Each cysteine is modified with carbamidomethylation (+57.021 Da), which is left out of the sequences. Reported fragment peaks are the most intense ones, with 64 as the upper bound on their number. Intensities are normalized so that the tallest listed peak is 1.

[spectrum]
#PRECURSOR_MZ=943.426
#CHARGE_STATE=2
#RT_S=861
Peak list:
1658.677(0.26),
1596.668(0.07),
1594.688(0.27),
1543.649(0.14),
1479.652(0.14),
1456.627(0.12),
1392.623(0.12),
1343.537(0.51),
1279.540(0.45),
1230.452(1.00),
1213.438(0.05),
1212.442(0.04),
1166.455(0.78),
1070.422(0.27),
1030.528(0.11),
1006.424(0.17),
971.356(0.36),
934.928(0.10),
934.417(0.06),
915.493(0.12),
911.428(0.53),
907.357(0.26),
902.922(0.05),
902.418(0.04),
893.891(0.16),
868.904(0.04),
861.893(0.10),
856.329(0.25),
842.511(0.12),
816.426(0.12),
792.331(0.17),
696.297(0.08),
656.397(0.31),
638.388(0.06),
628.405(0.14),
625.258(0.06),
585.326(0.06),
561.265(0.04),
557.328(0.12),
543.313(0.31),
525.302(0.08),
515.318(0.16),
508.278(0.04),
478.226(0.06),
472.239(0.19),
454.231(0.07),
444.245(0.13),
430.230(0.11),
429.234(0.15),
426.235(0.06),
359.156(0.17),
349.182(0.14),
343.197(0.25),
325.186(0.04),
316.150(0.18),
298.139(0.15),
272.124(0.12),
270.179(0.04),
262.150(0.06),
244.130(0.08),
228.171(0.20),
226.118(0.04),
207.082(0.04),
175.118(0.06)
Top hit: VKDSLICVDCAM[Oxidation]ESSR (secure, 99%)
Modifications: oxidation on M12; Chemical formula: C74H128N22O29S3; Matched intensity: 87%; Backbone bonds with an ion: 15 of 15; From protein: Ubl carboxyl-terminal hydrolase 18 (USP18, Q9UMW8); Location: 172-187; Protein's organism: Homo sapiens
Marked peaks:
y1	175.118
b2	228.171
internal KD	244.130
y2	262.150
internal DSL-H2O	298.139
internal DSL	316.150
b3-H2O	325.186
b3	343.197
y3	349.182
internal DSLI	429.234
b4	430.230
internal KDSL	444.245
y4	478.226
a5	515.318
b5-H2O	525.302
b5	543.313
y5-CH4SO	561.265
y5	625.258
a6	628.405
b6-H2O	638.388
b6	656.397
y6	696.297
y7-CH4SO	792.331
b7	816.426
y7	856.329
y15-CH4SO^2	861.893
y15^2	893.891
y8-CH4SO	907.357
precursor-CH4SO^2	911.428
b8	915.493
precursor-H2O^2	934.417
y8	971.356
y9-CH4SO	1006.424
b9	1030.528
y9	1070.422
y10-CH4SO	1166.455
y10-H2O	1212.442
y10-NH3	1213.438
y10	1230.452
y11-CH4SO	1279.540
y11	1343.537
y12-CH4SO	1392.623
y12	1456.627
y13-CH4SO	1479.652
y13	1543.649
y14-CH4SO	1594.688
y14	1658.677

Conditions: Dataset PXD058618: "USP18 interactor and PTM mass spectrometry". Sample from Homo sapiens. The sample: strain: HEK293T; material: cells (immunoprecipitate gel band); extract: anti-FLAG immunoprecipitation. Proteins were cut into peptides with trypsin. Tandem mass spectra were obtained on Q Exactive HF by means of HCD fragmentation.